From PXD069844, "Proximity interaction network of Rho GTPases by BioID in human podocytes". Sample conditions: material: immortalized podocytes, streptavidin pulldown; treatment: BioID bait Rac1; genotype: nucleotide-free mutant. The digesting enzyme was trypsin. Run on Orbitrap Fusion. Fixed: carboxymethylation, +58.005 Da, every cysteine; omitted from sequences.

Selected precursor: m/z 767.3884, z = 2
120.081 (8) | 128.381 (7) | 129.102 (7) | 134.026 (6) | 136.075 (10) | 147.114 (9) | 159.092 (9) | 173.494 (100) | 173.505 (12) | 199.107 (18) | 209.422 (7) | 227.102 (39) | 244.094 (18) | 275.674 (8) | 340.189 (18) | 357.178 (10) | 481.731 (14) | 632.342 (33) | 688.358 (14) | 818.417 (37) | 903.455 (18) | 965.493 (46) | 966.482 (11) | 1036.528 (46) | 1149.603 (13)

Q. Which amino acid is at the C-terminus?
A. Lysine (K).

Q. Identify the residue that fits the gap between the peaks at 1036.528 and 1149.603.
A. The gap is 113.075, which matches leucine or isoleucine (L/I), residue mass 113.084.

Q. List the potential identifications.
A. GTPEIAFWGSNAGVK
Confidence in the match: 0.99

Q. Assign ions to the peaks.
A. 147.114 y1, 632.342 y7, 818.417 y8, 965.493 y9, 1036.528 y10, 1149.603 y11, 688.358 y13++, 129.102 y1-H2O, 199.107 internal-TP, 227.102 internal-PE, 340.189 internal-PEI, 120.081 imm F, 159.092 imm W

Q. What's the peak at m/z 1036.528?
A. m/z 1036.528 represents y10, namely the last 10 residues (AFWGSNAGVK), charge 1+.

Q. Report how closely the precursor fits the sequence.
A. Calculation gives m/z 767.3884, hence an error of -0.1 ppm.

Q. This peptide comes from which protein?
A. PH and SEC7 domain-containing protein 3 (PSD3, Q9NYI0), residues 536 to 550.